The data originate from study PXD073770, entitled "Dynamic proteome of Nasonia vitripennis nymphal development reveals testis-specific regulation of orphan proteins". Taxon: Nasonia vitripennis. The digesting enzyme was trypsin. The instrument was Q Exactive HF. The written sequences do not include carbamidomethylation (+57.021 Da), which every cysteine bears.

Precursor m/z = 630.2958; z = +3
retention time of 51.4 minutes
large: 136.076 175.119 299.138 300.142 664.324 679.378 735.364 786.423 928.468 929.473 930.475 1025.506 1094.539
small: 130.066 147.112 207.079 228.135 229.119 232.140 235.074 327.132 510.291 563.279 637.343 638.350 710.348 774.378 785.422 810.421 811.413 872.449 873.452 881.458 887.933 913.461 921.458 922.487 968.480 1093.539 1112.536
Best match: IDVYYNEASVATSTNGGK
Assignment confidence: 0.85
Other contenders: -
Modified residues: none | Molecular formula: C81H125N21O31 | Precursor error: -10.3 ppm | Backbone bonds with an ion: 6 of 17 | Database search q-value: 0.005 | From protein: Tubulin beta chain (100119733, A0A7M7GDN9) | Protein's organism: Nasonia vitripennis | Observed mass: 1887.866 Da
Peaks accounted for:
ion	m/z
y_1	147.112
y_6	563.279
y_7	664.324
y_8	735.364
y_10	921.458
b_2	229.119
imm(Y)	136.076